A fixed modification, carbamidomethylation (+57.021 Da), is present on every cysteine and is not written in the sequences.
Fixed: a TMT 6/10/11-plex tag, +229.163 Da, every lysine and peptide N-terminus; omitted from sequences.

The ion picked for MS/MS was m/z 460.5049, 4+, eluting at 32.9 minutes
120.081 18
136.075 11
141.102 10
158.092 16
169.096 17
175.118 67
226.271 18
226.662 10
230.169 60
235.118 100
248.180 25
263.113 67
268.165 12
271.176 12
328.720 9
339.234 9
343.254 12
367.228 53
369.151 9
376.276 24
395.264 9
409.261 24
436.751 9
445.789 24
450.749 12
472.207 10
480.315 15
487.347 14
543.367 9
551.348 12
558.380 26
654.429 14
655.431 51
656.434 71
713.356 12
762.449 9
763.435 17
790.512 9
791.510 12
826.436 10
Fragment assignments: 175.118: y1, 472.207: y3, 713.356: y5, 826.436: y6, 367.228: b1, 480.315: b2, 551.348: b3, 763.435: b5, 450.749: b6++, 158.092: y1-NH3, 339.234: a1, 230.169: whole tag
Potential peptides:
* HLAPDHLLQICHR	99%
Mods: only the fixed ones
Calculated mass: 1837.9936 Da
Intensity explained: 32%
Cleavages seen: 9 of 12
Protein: PH-interacting protein (PHIP, Q8WWQ0)
Taxon: Homo sapiens
Observed mass: 1837.990 Da
Residues whose order the peaks leave open: P4-D5, Q9-I10, C11-H12

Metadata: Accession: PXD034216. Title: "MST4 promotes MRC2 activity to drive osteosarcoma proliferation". The sample was sourced from Homo sapiens. Conditions of this sample: strain: SaOS-2; material: osteosarcoma cells; tmt mix: MST4 overexpression and empty vector control, three replicates each. Enzymatic digestion was performed using trypsin. Spectra from Orbitrap Fusion, fragmentation method HCD.